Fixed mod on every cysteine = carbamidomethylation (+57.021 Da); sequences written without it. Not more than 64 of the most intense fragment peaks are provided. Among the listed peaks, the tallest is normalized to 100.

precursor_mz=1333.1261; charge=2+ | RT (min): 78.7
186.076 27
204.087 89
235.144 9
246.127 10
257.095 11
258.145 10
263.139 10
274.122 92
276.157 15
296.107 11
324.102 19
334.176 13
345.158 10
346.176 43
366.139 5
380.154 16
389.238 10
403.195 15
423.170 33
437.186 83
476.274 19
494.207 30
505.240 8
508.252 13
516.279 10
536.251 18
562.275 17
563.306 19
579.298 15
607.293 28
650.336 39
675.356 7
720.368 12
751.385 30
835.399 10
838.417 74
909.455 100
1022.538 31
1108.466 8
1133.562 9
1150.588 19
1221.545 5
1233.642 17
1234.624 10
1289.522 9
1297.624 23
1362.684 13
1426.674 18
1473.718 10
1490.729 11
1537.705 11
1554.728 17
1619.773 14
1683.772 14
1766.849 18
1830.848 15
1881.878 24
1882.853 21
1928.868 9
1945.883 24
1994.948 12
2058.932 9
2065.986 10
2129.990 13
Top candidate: LCYVALDFEQEM(ox)QIASTSSSLEK (secure)
Mods: oxidation on M12 | Intensity explained: 76% | Bond coverage: 20 of 22 | Protein: Actin (DPMN_090958, A0A9D4QYS5) | Residues: 217-239 | Protein's organism: Dreissena polymorpha | Observed mass: 2664.238 Da | Residues the ladder does not order: L1-C2, E22-K23
Explained peaks: 235.144 [internal YV-CO] | 246.127 [a_2] | 258.145 [y_2-H2O] | 263.139 [internal YV] | 274.122 [b_2] | 276.157 [y_2] | 296.107 [internal CY-CO] | 324.102 [internal CY] | 334.176 [internal YVA] | 389.238 [y_3] | 423.170 [internal CYV] | 437.186 [b_3] | 476.274 [y_4] | 494.207 [internal CYVA] | 536.251 [b_4] | 563.306 [y_5] | 579.298 [a_5] | 607.293 [b_5] | 650.336 [y_6] | 720.368 [b_6] | 751.385 [y_7] | 835.399 [b_7] | 838.417 [y_8] | 909.455 [y_9] | 1022.538 [y_10] | 1133.562 [y_11-NH3] | 1150.588 [y_11] | 1221.545 [b_10-H2O] | 1233.642 [y_12-CH4SO] | 1297.624 [y_12] | 1362.684 [y_13-CH4SO] | 1426.674 [y_13] | 1490.729 [y_14-CH4SO] | 1537.705 [y_14-NH3] | 1554.728 [y_14] | 1619.773 [y_15-CH4SO] | 1683.772 [y_15] | 1766.849 [y_16-CH4SO] | 1830.848 [y_16] | 1881.878 [y_17-CH4SO] | 1928.868 [y_17-NH3] | 1945.883 [y_17] | 1994.948 [y_18-CH4SO] | 2058.932 [y_18] | 2065.986 [y_19-CH4SO] | 2129.990 [y_19]

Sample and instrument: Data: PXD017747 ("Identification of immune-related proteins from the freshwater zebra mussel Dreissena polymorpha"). organism=Dreissena polymorpha. Digestion protease: trypsin. What were the spectra measured on? Q Exactive HF.